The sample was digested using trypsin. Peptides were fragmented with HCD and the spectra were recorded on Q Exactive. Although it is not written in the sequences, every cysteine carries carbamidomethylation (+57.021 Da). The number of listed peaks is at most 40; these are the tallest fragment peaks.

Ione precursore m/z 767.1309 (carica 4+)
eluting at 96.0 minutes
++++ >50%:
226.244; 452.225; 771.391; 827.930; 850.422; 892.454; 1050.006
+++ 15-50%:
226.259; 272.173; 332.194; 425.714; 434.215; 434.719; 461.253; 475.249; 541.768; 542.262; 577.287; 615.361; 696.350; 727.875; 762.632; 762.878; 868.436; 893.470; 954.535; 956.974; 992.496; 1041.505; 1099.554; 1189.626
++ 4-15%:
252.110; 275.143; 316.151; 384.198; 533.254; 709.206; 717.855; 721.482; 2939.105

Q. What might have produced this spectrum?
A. NHSIPFATVDAEELSGAHPAEVQSFVQGK [secure, 99%]

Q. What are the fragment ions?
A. 1050.01 y20²⁺; 771.39 y15²⁺; 892.45 y17²⁺; 827.93 y16²⁺; 850.42 b8-H2O; 452.23 b4; 727.88 y14²⁺; 956.97 y18²⁺; 1189.63 y11; 425.71 b8-H2O²⁺; 434.72 b8²⁺; 762.88 b14²⁺; 475.25 b9-H2O²⁺; 868.44 b8; 992.50 y19²⁺; 434.22 b4-H2O; 541.77 b10²⁺; 762.63 prec-H2O⁴⁺; 696.35 b6; 1099.55 y21²⁺; 1041.51 y20-NH3²⁺; 577.29 b11²⁺; 332.19 y3; 384.20 b7²⁺; 533.25 b10-NH3²⁺; 316.15 internal TVD; 252.11 b2; 275.14 b5²⁺

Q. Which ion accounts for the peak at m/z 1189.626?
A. m/z 1189.626 is identified as y11, representing the last 11 residues (PAEVQSFVQGK), charge 1+.